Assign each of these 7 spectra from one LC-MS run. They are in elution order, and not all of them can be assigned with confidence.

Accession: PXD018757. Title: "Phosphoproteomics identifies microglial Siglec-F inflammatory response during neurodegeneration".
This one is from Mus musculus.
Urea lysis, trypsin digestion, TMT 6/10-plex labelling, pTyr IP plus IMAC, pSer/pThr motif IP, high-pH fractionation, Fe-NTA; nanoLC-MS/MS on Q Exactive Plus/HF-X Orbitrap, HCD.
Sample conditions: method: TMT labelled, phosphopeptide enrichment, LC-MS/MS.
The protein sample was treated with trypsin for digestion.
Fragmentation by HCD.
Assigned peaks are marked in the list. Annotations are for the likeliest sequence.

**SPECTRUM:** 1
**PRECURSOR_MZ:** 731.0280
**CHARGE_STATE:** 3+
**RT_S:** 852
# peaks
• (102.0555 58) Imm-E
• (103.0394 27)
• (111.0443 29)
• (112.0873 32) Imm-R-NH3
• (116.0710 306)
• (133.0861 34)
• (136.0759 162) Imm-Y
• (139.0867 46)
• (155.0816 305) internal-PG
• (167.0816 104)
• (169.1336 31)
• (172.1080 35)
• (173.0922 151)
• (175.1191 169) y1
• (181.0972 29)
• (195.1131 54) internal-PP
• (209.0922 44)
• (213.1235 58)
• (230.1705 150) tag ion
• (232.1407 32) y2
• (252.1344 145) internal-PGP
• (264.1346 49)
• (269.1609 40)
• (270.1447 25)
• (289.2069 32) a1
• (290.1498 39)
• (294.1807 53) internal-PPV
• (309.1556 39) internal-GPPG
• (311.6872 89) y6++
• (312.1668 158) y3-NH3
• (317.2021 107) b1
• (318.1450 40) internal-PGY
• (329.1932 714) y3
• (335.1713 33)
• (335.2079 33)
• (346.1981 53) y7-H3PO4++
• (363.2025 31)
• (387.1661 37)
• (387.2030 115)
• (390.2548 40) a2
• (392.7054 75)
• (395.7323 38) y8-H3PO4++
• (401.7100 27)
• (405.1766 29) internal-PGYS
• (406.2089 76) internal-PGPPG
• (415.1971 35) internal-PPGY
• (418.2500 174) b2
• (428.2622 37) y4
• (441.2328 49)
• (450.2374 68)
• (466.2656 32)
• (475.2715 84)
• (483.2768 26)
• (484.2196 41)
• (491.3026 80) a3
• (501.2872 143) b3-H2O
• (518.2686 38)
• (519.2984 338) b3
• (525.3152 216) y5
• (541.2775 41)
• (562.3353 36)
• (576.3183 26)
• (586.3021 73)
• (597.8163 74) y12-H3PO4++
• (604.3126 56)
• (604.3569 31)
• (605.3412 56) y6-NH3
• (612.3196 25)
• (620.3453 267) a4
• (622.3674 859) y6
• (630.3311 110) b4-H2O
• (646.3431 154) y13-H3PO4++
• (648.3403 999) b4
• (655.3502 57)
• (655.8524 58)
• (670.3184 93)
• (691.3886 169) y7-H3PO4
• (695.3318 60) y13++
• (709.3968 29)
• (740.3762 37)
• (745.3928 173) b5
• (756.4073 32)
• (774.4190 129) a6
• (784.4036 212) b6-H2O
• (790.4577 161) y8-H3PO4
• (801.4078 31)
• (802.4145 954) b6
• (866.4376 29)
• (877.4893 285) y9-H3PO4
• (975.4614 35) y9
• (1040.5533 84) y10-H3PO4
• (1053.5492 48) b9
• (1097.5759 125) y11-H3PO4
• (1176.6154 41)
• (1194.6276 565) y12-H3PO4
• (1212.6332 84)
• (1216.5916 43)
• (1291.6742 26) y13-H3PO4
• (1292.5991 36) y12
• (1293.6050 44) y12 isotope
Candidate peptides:
- [+229.1629]-STTEPGPPGYSVS[+79.9663]PPVPGR 0.99

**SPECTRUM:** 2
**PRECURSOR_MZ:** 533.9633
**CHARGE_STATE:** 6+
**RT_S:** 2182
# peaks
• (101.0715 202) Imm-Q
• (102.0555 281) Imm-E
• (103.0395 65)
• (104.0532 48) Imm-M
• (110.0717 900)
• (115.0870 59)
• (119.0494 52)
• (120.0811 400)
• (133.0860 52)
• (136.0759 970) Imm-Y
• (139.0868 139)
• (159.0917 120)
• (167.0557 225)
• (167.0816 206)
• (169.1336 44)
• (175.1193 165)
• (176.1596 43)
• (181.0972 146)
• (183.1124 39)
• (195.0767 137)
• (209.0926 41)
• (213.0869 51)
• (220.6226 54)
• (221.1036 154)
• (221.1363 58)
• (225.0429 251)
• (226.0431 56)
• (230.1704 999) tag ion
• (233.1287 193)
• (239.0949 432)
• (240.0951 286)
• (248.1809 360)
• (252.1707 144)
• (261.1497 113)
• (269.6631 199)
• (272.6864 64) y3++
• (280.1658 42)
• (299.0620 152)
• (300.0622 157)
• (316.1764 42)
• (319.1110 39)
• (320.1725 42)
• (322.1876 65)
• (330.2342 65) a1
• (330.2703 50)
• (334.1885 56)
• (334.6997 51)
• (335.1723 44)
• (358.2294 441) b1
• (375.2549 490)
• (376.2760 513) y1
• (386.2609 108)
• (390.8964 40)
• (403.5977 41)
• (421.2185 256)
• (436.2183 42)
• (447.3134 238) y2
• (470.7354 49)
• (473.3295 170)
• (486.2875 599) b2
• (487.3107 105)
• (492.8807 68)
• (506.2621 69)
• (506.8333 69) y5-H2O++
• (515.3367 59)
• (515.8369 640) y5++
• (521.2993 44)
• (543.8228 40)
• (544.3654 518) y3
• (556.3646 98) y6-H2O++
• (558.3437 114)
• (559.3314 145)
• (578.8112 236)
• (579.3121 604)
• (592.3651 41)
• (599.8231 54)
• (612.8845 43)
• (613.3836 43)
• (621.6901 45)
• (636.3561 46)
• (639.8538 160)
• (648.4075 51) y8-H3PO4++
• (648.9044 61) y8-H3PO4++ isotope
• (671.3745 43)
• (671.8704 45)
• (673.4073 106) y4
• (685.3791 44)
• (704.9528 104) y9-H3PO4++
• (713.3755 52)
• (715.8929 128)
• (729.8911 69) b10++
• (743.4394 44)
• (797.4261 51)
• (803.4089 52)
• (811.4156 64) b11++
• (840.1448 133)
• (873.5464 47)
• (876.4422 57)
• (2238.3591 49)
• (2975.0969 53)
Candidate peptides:
- [+229.1629]-QQPYQMRPSLYALS[+79.9663]PVK[+229.1629]EPAK[+229.1629] 0.98

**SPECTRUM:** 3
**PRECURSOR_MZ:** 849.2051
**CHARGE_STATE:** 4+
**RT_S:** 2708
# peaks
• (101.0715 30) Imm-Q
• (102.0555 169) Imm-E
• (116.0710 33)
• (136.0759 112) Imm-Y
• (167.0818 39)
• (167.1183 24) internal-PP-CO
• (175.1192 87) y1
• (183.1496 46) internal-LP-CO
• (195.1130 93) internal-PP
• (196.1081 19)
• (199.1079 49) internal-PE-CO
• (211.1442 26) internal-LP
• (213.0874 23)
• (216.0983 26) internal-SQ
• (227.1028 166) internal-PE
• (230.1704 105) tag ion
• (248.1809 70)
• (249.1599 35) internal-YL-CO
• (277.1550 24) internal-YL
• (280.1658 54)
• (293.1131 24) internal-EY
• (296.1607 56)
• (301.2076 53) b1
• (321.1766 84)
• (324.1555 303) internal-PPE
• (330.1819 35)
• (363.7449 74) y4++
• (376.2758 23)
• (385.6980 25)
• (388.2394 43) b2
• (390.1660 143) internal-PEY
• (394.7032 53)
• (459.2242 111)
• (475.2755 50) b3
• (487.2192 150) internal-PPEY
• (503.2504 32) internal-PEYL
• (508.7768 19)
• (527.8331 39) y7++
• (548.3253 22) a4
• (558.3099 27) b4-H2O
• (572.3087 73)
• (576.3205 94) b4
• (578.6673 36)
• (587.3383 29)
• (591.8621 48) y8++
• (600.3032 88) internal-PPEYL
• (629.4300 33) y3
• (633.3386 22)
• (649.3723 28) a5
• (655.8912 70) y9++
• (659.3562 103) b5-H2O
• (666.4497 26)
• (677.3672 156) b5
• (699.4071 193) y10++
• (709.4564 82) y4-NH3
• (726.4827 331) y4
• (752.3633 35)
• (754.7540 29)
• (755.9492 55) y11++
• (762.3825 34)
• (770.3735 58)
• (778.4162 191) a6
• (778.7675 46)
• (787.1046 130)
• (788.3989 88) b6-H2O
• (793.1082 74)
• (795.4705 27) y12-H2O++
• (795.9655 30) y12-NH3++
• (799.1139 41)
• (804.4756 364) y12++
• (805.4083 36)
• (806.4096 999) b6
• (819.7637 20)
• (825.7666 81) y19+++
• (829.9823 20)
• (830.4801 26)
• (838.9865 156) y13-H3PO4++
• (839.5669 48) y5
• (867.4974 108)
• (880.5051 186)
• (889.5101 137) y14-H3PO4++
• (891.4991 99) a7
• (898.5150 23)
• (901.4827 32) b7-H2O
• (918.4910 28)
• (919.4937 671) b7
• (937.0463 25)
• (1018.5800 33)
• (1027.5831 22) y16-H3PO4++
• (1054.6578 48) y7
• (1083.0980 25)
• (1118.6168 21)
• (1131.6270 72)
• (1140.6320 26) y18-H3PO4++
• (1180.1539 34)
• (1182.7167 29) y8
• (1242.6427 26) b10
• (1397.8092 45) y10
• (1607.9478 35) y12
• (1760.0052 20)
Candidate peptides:
- [+229.1629]-ASSTTELPPEYLTS[+79.9663]PLSQQSQLPPK[+229.1629]R 0.98

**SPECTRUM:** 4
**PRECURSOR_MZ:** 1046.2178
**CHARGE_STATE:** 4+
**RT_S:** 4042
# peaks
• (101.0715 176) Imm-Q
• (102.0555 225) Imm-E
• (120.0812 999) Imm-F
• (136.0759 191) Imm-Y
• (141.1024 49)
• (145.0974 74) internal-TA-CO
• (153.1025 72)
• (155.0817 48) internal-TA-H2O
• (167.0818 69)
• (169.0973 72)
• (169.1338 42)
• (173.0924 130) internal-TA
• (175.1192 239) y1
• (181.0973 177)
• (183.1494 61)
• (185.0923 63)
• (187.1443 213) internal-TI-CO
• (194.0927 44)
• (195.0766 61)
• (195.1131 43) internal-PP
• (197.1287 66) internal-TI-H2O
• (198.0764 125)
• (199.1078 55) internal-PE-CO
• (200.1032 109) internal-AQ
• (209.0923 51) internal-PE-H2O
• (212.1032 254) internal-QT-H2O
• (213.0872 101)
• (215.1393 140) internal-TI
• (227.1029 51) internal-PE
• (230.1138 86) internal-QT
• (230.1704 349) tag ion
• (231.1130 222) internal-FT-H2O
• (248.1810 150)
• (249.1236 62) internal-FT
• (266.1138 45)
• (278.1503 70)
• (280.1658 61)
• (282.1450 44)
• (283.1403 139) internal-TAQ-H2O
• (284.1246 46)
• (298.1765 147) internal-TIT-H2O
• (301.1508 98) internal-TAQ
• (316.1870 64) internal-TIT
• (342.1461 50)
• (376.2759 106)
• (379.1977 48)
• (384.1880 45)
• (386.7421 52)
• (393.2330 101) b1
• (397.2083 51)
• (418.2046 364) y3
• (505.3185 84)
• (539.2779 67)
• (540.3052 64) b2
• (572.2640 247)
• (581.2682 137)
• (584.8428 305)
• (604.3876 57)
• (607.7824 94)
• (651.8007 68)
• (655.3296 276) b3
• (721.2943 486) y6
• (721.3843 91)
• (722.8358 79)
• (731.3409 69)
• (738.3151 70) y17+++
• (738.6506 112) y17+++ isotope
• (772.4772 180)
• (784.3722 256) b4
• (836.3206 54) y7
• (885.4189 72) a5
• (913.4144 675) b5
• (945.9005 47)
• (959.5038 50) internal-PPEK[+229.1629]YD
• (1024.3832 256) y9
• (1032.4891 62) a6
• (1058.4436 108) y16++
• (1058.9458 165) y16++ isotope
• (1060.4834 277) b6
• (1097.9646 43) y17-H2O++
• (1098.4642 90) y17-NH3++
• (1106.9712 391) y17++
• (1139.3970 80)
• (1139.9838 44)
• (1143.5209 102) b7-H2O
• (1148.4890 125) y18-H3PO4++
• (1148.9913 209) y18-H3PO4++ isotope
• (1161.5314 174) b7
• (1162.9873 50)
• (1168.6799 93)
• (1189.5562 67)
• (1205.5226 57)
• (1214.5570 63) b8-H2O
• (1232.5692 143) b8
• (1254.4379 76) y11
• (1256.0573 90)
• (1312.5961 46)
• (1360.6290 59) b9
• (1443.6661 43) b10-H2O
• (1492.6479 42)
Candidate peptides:
- [+229.1629]-YFDEEFTAQTITIT[+79.9663]PPEK[+229.1629]YDDDGMDGMDNER 0.90
- [+229.1629]-YFDEEFTAQTIT[+79.9663]ITPPEK[+229.1629]YDDDGMDGMDNER 0.05

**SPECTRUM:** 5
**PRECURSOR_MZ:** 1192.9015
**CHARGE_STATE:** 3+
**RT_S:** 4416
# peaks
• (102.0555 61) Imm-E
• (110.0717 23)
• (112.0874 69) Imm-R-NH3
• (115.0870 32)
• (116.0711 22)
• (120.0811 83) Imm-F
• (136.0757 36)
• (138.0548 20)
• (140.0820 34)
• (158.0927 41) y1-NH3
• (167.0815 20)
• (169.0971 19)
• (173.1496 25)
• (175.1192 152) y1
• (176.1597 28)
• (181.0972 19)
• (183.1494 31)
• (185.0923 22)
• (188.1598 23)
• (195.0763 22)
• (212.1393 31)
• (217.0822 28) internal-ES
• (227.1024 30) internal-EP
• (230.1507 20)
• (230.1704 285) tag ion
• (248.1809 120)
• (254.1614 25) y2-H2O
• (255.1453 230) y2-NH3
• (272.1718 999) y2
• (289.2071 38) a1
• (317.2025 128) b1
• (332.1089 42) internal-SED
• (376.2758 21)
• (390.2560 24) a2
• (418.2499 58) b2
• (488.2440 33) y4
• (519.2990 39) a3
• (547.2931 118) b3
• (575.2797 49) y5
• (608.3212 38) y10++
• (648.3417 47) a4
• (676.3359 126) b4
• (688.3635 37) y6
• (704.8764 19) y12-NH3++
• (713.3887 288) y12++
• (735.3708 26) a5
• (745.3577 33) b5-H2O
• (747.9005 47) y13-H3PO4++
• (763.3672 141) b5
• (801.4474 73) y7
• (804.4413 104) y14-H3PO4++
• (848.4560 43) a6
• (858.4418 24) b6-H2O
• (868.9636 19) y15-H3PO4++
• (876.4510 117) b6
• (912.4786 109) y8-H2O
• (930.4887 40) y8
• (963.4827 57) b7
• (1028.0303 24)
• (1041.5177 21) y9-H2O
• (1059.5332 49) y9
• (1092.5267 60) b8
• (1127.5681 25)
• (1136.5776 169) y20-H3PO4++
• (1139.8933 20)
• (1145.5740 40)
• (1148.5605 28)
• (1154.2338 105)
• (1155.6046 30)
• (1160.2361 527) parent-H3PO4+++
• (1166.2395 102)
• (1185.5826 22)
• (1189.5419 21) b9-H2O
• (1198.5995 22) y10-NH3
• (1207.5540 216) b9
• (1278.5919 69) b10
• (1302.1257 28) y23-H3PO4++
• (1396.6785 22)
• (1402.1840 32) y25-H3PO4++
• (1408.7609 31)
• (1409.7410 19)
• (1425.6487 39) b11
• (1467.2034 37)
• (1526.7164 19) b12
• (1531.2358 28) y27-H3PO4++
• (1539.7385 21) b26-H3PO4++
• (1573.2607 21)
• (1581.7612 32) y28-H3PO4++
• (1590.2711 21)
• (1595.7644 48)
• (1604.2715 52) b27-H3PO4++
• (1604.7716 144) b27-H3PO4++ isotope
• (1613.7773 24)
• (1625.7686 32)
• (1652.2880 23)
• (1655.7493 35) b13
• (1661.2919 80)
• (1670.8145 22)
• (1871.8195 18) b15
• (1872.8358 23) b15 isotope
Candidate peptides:
- [+229.1629]-STEESLSEDAFTESELS[+79.9663]PIREELLSSEPR 0.99

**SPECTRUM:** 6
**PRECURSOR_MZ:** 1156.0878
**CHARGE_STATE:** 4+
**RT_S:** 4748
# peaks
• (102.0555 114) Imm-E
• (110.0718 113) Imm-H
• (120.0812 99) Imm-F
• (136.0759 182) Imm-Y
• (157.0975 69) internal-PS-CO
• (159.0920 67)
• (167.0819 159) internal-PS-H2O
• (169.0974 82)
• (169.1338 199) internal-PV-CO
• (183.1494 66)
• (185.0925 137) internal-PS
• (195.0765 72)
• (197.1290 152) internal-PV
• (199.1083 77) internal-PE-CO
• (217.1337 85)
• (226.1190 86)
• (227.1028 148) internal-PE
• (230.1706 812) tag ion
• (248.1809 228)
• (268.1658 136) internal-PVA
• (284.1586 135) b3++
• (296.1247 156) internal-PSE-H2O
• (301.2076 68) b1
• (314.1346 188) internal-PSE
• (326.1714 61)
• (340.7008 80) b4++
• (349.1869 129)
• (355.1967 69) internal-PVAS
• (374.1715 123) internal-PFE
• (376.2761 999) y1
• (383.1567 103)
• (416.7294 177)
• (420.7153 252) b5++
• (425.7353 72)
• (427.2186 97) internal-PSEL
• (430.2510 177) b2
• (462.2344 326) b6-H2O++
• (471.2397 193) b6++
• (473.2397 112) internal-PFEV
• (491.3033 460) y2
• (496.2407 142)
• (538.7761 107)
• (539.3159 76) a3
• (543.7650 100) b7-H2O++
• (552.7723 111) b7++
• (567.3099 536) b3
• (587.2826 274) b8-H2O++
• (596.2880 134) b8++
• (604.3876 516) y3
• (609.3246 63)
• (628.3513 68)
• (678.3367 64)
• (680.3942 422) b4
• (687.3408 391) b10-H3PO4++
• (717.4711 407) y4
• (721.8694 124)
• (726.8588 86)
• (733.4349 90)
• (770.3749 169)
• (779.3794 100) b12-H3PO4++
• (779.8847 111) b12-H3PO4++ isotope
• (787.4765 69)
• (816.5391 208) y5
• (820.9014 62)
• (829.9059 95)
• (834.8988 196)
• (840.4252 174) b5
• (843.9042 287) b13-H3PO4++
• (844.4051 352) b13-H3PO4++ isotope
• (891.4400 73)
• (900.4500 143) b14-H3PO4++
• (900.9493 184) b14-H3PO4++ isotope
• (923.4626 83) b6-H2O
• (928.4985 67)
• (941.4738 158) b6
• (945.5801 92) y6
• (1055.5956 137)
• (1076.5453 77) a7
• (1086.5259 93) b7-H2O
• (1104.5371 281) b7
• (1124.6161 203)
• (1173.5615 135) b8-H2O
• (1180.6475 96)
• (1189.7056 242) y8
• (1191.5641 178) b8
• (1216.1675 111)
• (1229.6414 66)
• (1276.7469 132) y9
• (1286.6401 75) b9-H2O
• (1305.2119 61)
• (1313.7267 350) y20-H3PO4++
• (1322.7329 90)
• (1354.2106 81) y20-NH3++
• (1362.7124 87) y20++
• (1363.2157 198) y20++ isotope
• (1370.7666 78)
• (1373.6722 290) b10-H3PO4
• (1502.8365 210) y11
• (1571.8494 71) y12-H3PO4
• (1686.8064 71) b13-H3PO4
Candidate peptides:
- [+229.1629]-AEHIC[+57.0215]TYSLS[+79.9663]PSELPVASVEK[+229.1629]DS[+79.9663]PESPFEVIIDK[+229.1629] 0.80
- [+229.1629]-AEHIC[+57.0215]TYSLS[+79.9663]PSELPVAS[+79.9663]VEK[+229.1629]DSPESPFEVIIDK[+229.1629] 0.10

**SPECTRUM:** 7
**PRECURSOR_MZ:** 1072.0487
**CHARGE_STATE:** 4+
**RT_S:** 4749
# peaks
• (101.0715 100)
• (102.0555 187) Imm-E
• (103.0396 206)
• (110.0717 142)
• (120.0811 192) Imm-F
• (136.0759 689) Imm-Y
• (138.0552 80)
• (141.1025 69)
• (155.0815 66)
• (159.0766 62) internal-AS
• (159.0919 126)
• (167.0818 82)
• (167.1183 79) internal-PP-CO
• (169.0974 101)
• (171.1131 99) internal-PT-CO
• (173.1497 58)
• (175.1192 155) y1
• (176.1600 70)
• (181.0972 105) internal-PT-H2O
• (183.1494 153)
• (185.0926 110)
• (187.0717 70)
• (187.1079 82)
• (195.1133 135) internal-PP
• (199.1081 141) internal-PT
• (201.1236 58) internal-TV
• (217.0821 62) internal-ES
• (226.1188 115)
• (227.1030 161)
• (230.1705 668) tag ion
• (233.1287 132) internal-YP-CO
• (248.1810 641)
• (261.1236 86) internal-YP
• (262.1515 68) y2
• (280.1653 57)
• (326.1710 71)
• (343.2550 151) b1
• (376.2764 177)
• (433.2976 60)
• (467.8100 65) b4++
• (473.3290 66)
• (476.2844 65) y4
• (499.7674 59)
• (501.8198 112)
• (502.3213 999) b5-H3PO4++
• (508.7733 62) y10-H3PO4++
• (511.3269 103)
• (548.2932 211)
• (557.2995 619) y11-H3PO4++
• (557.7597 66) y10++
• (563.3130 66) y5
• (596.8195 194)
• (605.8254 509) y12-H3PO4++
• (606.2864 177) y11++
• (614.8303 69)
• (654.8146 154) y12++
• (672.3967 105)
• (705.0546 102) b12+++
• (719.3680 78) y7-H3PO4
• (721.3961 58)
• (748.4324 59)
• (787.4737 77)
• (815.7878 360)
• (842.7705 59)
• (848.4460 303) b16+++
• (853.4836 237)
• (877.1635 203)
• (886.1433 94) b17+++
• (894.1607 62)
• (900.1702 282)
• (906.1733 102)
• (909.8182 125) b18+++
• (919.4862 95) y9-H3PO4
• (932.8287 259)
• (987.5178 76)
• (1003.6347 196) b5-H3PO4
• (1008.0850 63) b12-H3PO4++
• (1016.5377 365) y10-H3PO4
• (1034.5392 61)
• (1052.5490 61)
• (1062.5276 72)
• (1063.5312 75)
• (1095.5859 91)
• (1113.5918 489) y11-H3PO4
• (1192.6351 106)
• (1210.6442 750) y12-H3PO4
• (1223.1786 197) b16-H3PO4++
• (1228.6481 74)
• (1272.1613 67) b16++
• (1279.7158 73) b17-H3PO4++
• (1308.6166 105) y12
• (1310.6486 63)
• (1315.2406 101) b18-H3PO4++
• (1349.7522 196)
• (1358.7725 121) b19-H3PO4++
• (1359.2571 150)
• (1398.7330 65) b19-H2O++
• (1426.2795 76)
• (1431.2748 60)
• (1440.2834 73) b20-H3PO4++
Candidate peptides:
- [+229.1629]-ISK[+229.1629]FS[+79.9663]PIEEAK[+229.1629]DVESDLASYPPPTVS[+79.9663]SSLTSR 0.45
- [+229.1629]-ISK[+229.1629]FS[+79.9663]PIEEAK[+229.1629]DVESDLASYPPPTVSS[+79.9663]SLTSR 0.40
- [+229.1629]-ISK[+229.1629]FS[+79.9663]PIEEAK[+229.1629]DVESDLASYPPPT[+79.9663]VSSSLTSR 0.05